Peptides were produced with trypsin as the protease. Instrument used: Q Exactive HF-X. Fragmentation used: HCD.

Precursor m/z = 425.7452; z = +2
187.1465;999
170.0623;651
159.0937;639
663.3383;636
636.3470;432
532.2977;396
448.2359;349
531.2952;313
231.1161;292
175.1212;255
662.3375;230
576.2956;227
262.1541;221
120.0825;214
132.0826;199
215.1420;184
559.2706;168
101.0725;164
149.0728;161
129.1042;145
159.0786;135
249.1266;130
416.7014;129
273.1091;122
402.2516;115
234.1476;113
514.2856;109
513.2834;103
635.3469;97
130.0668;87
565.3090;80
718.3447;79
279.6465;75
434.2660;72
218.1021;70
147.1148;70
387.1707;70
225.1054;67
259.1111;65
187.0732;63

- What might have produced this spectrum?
  1. TLAMSLSK	99%

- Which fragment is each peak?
  129.1042 (y1-H2O); 147.1148 (y1); 187.1465 (a2); 215.1420 (b2); 234.1476 (y2); 434.2660 (y4); 565.3090 (y5); 636.3470 (y6)

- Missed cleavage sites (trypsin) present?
  None present.

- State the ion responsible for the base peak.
  m/z: 187.1465 | Ion: a2 | Description: the first 2 residues (TL), charge 1+, minus CO